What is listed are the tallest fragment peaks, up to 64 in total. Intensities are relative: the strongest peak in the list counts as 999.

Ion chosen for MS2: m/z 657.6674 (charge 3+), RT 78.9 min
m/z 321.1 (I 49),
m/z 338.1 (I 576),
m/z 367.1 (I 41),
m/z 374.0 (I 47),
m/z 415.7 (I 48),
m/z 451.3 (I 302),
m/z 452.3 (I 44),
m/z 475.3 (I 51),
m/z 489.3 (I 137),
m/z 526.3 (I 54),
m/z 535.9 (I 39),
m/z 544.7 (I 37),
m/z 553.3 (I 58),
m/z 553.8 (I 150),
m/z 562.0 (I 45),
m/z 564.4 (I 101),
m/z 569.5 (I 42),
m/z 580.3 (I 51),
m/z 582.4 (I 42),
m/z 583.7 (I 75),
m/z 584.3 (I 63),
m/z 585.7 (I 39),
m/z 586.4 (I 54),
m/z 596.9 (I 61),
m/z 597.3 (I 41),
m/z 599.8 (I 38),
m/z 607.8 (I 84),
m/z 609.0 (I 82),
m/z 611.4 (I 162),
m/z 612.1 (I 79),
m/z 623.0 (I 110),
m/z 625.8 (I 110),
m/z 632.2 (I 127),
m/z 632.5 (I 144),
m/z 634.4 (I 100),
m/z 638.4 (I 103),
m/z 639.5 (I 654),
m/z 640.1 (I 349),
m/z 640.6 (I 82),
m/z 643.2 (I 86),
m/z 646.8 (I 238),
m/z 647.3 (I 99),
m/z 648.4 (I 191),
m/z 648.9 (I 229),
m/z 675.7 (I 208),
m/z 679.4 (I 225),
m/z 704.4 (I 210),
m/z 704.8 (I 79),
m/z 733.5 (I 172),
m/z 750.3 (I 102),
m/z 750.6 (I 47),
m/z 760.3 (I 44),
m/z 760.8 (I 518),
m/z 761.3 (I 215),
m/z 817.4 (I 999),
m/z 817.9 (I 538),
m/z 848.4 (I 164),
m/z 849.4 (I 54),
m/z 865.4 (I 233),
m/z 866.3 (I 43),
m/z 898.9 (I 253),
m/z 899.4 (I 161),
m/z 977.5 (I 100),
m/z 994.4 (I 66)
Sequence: [TMTpro]-LDVTDEEDADLLYR
ID confidence: 99%
Could also be: n/a
Formula: C79[13C]7H136N18[15N]2O32; Mass error: -0.1 ppm; Intensity explained: 46%; Bond coverage: 10 of 13; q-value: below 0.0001; Source protein: Uncharacterized protein (KY5_3055c, A0A291Q9C2); Residues: 158-171; Organism: Streptomyces formicae; Observed mass: 1969.980 Da
Fragment assignments: 817.4: b12++ | 338.1: y2 | 760.8: b11++ | 451.3: y3 | 898.9: b13++ | 646.8: b9++ | 865.4: y7 | 679.4: y5 | 704.4: b10++ | 733.5: b4 | 848.4: b5 | 750.3: y6 | 564.4: y4 | 977.5: b6 | 994.4: y8 | 849.4: b5 iso1 | 452.3: y3 iso1 | 866.3: y7 iso1 | 544.7: b7-H2O++

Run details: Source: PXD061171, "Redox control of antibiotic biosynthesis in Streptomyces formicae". Sample species: Streptomyces formicae. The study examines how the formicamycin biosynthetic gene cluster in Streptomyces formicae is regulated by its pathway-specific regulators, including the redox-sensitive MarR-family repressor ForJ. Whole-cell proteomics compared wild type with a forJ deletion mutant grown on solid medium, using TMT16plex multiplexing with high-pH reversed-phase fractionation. Sample conditions: material: whole-cell biomass; medium: SFM agar; time: 5 days growth. Enzyme: trypsin. Setup: Orbitrap Eclipse, CID. MS2 resolution: low (0.5 m/z tolerance).